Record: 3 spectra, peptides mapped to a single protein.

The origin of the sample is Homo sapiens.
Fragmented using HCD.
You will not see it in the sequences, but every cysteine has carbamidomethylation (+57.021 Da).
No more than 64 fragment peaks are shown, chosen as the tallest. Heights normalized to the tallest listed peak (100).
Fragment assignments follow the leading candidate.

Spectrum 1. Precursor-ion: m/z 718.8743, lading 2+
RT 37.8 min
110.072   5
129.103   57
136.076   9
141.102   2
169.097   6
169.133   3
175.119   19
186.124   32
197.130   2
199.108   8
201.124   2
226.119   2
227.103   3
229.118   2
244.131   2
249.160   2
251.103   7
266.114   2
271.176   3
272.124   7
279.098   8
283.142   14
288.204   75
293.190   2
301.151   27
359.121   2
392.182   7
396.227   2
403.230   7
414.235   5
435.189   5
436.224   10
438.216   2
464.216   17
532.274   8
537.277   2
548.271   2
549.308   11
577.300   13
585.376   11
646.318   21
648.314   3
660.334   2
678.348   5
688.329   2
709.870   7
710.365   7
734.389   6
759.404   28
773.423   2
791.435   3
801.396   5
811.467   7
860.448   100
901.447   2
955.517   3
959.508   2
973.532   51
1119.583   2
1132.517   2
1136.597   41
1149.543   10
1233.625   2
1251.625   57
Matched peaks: {"y1 +R": 175.119, "y2 +L": 288.204, "y3 +D": 403.230, "y4 +E": 532.274, "y5 +N": 646.318, "y6 +L": 759.404, "y7 +T": 860.448, "y8 +L": 973.532, "y9 +Y": 1136.597, "y10 +D": 1251.625, "b2 +GK": 186.124, "b3 +D": 301.151, "b4 +Y": 464.216, "b5 +L": 577.300, "b6 +T": 678.348, "b7 +L": 791.435, "b10 +NED": 1149.543, "y2-NH3": 271.176, "y8-H2O": 955.517, "y10-H2O": 1233.625, "b2-NH3": 169.097, "b3-H2O": 283.142, "b6-H2O": 660.334, "b7-H2O": 773.423, "b10-NH3": 1132.517, "a5": 549.308, "parent-H2O++": 709.870, "parent-NH3++": 710.365, "internal DL-CO": 201.124, "internal DL": 229.118, "internal KD": 244.131, "internal DY-CO": 251.103, "internal DY": 279.098, "internal NED": 359.121, "internal DYL": 392.182, "immonium Y": 136.076}
Best hit: GKDYLTLNEDLR
Estimated confidence: 0.99
Other contenders: none

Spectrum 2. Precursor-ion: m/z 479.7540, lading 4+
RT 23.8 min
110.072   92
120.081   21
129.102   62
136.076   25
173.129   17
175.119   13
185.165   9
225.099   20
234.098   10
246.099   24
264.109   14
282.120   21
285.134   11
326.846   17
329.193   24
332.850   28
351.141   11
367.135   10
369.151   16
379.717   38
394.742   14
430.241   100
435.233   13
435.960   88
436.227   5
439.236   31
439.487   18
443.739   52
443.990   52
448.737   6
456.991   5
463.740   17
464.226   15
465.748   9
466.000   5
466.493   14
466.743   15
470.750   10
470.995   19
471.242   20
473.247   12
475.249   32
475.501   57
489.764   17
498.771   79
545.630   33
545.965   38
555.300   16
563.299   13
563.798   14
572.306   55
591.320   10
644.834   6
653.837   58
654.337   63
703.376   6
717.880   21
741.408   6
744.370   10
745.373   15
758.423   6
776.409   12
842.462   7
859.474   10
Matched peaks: {"y1 +R": 175.119, "y3 +PG": 329.193, "y7": 758.423, "y7++": 379.717, "y8 +T": 859.474, "y8++": 430.241, "y9++ +H": 498.771, "y9+++": 332.850, "y10++ +F": 572.306, "y11++ +Y": 653.837, "y11+++": 436.227, "y12++ +K": 717.880, "y14+++ +SL": 545.630, "y15+++ +H": 591.320, "y15++++": 443.739, "b3 +GSH": 282.120, "b4 +S": 369.151, "y5-NH3": 555.300, "y7-NH3": 741.408, "y9-H2O++": 489.764, "y10-H2O++": 563.299, "y10-NH3++": 563.798, "y11-H2O++": 644.834, "b3-H2O": 264.109, "b4-H2O": 351.141, "b5-H2O": 464.226, "parent-H2O++++": 475.249, "parent-NH3++++": 475.501, "internal SH": 225.099, "internal FH": 285.134, "internal KYF": 439.236, "immonium H": 110.072, "immonium F": 120.081, "immonium Y": 136.076, "y15++++ isotope": 443.990, "y14+++ isotope": 545.965, "y11++ isotope": 654.337}
Best hit: GSHSLKYFHTSVSRPGR
Estimated confidence: 0.99
Other contenders: none

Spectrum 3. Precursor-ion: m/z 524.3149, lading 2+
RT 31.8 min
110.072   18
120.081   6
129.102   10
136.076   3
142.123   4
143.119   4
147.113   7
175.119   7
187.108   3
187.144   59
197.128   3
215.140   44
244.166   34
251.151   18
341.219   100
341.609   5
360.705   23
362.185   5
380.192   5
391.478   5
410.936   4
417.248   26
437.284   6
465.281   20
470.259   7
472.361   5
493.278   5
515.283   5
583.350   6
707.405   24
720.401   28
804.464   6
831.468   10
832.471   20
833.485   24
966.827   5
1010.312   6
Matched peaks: {"y1 +K": 147.113, "y2 +P": 244.166, "y3 +P": 341.219, "y4 +E": 470.259, "y5 +L": 583.350, "y6 +H": 720.401, "y6++": 360.705, "y7 +L": 833.485, "y7++": 417.248, "b2 +TL": 215.140, "b4 +LH": 465.281, "b6 +LE": 707.405, "b7 +P": 804.464, "y1-H2O": 129.102, "b2-H2O": 197.128, "a2": 187.144, "a4": 437.284, "internal LH": 251.151, "internal HLE-H2O": 362.185, "internal HLE": 380.192, "internal LHLE": 493.278, "immonium H": 110.072}
Best hit: TLLHLEPPK
Estimated confidence: 0.99
Other contenders: none

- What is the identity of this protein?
  HLA class I histocompatibility antigen, alpha chain E (HLA-E, P13747).

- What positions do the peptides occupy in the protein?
  GSHSLKYFHTSVSRPGR (22-38), GKDYLTLNEDLR (141-152), TLLHLEPPK (199-207).

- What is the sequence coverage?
  They cover 38 of 358 residues (11%).